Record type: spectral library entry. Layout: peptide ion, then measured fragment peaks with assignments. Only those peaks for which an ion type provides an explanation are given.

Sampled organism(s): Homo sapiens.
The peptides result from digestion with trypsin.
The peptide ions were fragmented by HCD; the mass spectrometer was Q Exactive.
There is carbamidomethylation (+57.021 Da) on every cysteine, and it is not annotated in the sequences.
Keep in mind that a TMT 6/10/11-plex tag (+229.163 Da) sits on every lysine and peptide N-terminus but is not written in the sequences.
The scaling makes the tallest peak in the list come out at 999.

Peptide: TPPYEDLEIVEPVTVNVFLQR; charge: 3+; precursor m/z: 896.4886
  120.081 33 <imm(F)>
  136.076 65 <imm(Y)>
  169.134 108 <int. PV-CO>
  175.119 117 <y1>
  197.129 72 <int. PV>
  201.124 137 <int. VT>
  213.160 27 <int. IV>
  215.140 36 <int. LE-CO>
  227.066 35 <int. ED-H2O>
  229.119 89 <int. DL>
  230.171 196 <intact tag>
  243.135 97 <int. LE>
  245.077 126 <int. ED>
  280.165 65 <int. PVT-H2O>
  298.176 78 <int. PVT>
  331.219 248 <b1>
  358.161 32 <int. EDL>
  416.262 39 <y3>
  428.271 31 <b2>
  487.220 27 <int. PPYE>
  505.193 32 <int. PYED>
  563.331 107 <y4>
  602.247 225 <int. PPYED>
  610.357 63 <int. PVTVNV>
  662.401 28 <y5>
  688.387 274 <b4>
  776.444 155 <y6>
  817.433 144 <b5>
  875.513 107 <y7>
  932.458 999 <b6>
  976.559 251 <y8>
  1045.543 107 <b7>
  1075.623 70 <y9>
  1146.588 80 <a8>
  1155.658 64 <y10-NH3>
  1172.678 814 <y10>
  1174.581 398 <b8>
  1283.717 29 <y11-H2O>
  1287.666 72 <b9>
  1301.726 235 <y11>
  1400.794 130 <y12>
  1515.774 32 <b11>
Conf.: 99%

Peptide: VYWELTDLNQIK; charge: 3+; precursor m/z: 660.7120
  159.092 56 <imm(W)>
  197.129 108 <int. LT-H2O>
  201.124 74 <int. DL-CO>
  215.139 34 <int. LT>
  217.082 48 <int. TD>
  228.134 30 <int. LN>
  229.118 24 <int. DL>
  230.170 447 <intact tag>
  243.109 65 <int. NQ>
  301.244 134 <a1>
  312.155 40 <int. LTD-H2O>
  329.239 302 <b1>
  330.166 24 <int. LTD>
  359.249 23 <y1-NH3>
  376.276 989 <y1>
  464.307 54 <a2>
  471.350 21 <y2-H2O>
  489.360 573 <y2>
  492.302 459 <b2>
  599.406 41 <y3-H2O>
  600.392 135 <y3-NH3>
  617.419 187 <y3>
  650.386 92 <a3>
  678.379 349 <b3>
  714.436 82 <y4-NH3>
  731.462 178 <y4>
  779.429 110 <a4>
  807.424 999 <b4>
  844.545 24 <y5>
  892.514 33 <a5>
  920.508 171 <b5>
  959.572 30 <y6>
  1003.551 18 <b6-H2O>
  1021.554 31 <b6>
  1118.573 40 <b7-H2O>
  1136.583 335 <b7>
  1249.672 19 <b8>
  1363.719 13 <b9>
Conf.: 99%